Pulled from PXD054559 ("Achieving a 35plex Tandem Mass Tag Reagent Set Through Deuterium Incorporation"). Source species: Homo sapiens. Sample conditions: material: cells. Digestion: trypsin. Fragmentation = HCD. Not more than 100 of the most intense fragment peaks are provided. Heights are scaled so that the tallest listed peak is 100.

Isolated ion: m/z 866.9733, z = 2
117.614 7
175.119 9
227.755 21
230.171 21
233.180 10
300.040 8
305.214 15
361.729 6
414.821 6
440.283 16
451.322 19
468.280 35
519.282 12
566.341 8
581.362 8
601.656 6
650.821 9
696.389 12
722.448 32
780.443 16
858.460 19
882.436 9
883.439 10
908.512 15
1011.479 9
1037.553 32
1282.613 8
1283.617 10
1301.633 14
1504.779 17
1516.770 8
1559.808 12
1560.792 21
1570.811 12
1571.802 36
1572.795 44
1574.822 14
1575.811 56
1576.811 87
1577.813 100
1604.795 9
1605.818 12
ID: [TMTpro]-YLDEADRDK[TMTpro] 99%
Mods: a TMTpro tag on the N-terminus and a TMTpro tag on K9; Formula: C63[13C]14H123N15[15N]4O25; Monoisotopic mass: 1731.9289 Da; Error: +1.8 ppm; Explained intensity: 29%; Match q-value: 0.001; Species: Homo sapiens; Observed mass: 1731.932 Da; Stretches of unproven order: A5-D6
Identified fragments:
- 451.322: y1+
- 566.341: y2+
- 722.448: y3+
- 908.512: y5+
- 1037.553: y6+
- 519.282: y6++
- 468.280: b1+
- 581.362: b2+
- 696.389: b3+
- 1282.613: b8+
- 440.283: a1+
- 858.460: p-NH3++
- 305.214: tag ion
- 1283.617: b8+ isotope